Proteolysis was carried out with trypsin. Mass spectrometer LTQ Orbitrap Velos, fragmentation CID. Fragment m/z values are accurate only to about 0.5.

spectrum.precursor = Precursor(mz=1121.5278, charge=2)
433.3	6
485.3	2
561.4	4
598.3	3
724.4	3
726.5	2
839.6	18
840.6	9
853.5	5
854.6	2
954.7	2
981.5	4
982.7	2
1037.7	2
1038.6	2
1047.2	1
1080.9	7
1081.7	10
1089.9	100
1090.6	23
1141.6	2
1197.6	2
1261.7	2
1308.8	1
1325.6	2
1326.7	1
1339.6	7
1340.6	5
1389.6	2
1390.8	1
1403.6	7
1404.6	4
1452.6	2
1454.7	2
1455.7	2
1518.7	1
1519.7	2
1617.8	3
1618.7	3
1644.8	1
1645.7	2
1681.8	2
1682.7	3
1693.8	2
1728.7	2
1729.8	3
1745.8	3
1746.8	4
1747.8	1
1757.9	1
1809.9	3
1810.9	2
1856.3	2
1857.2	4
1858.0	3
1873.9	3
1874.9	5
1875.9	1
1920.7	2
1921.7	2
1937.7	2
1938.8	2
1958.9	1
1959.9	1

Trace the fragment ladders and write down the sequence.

In neutral form, the 2+ precursor at m/z 1121.5278 has a mass of 2241.041 Da.

Start at 19.018 (water plus a proton) and follow the y series from the C-terminus:
y ion 485.3: +466.3 = a gap (residues unknown)
y ion 598.3: +113.0 = L/I
y ion 726.5: +128.2 = Q
y ion 839.6: +113.1 = L/I
y ion 954.7: +115.1 = D
y ion 1261.7: +307.0 = a gap, perhaps C(+57.02) + F, or C(+57.02) + M(+15.99)
y ion 1681.8: +420.1 = a gap (residues unknown)
y ion 1809.9: +128.1 = Q
Mass difference, last y ion to MH+: 432.1 = Q with the terminal +304.21

Take a proton (1.007) as the start and read the b series from the N-terminus:
b1 433.3: +432.3 = Q with the terminal +304.21
b2 561.4: +128.1 = Q
b3 724.4: +163.0 = Y
b4 853.5: +129.1 = E
b5 981.5: +128.0 = Q
b6 1141.6: +160.1 = C(+57.02)
b8 1403.6: +262.0 = a gap, perhaps D + F, or D + M(+15.99), or M + M, or V + Y
b10 1644.8: +241.2 = a gap, perhaps L/I + Q

From b 1141.6, y 954.7 and the neutral mass: 146.8 = maybe F, or M(+15.99)

The steps fix [iTRAQ8plex]-QQYEQC[Carbamidomethyl]<146.8>DLQL<466.3>, where a mass stands for residues that they leave open. Each L may be isoleucine.

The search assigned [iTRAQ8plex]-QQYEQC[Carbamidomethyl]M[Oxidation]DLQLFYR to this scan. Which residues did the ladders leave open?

- M[Oxidation]: calculated 147.035, observed 146.8
- FYR: calculated 466.233, observed 466.3
Calculated mass 2241.050 Da; observed 2241.041 Da.

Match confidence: almost certain
Explained peaks: 485.3 -> y3, 598.3 -> y4, 726.5 -> y5, 839.6 -> y6, 954.7 -> y7, 1261.7 -> y9, 1681.8 -> y12, 1809.9 -> y13, 433.3 -> b1, 561.4 -> b2, 724.4 -> b3, 853.5 -> b4, 981.5 -> b5, 1141.6 -> b6, 1403.6 -> b8, 1644.8 -> b10, 1729.8 -> a11, 840.6 -> y6 isotope, 854.6 -> b4 isotope, 982.7 -> b5 isotope, 1404.6 -> b8 isotope, 1645.7 -> b10 isotope, 1682.7 -> y12 isotope, 1810.9 -> y13 isotope